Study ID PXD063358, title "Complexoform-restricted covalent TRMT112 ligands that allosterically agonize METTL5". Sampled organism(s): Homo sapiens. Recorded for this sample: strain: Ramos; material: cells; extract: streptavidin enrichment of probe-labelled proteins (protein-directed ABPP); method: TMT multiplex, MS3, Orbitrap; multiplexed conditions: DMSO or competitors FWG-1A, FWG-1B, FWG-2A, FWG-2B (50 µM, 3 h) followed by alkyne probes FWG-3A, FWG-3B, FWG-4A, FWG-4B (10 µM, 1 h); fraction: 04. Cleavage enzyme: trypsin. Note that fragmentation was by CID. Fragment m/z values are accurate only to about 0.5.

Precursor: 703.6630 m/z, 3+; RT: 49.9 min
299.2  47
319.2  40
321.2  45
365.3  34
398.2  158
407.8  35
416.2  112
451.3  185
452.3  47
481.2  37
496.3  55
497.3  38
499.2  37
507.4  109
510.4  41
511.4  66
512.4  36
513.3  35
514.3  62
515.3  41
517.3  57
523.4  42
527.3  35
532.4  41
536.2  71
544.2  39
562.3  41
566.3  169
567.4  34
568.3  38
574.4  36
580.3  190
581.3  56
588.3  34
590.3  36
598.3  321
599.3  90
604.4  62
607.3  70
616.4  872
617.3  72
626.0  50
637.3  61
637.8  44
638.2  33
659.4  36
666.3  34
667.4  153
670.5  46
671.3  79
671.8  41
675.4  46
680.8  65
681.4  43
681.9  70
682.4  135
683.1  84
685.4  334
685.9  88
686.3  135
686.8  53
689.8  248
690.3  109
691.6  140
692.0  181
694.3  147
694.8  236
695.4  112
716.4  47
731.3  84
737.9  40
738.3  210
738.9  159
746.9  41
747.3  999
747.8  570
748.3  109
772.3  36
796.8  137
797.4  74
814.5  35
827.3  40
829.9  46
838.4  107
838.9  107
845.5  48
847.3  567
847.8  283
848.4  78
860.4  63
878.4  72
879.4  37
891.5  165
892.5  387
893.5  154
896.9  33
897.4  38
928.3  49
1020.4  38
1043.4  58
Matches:
1. SQTVTVDFC[Carbamidomethyl]QEM[Oxidation]TDK[TMTpro] (99%)
Chemical formula: C81[13C]7H142N20[15N]2O33S2 | Cleavages seen: 9 of 14 | Source protein: Transcription regulator protein BACH2 (BACH2, Q9BYV9) | Location: 815-829 | Residues the ladder does not order: S1-V4, C9-E11
Annotated peaks: 398.2 is b4-H2O+; 416.2 is b4+; 451.3 is y1+; 452.3 is y1+ iso1; 517.3 is b5+; 566.3 is y2+; 567.4 is y2+ iso1; 598.3 is b6-H2O+; 616.4 is b6+ or y7++; 667.4 is y3+; 689.8 is y8++; 731.3 is b7+; 747.3 is y9++; 796.8 is y10++; 814.5 is y4+; 847.3 is y11++; 878.4 is b8+; 879.4 is b8+ iso1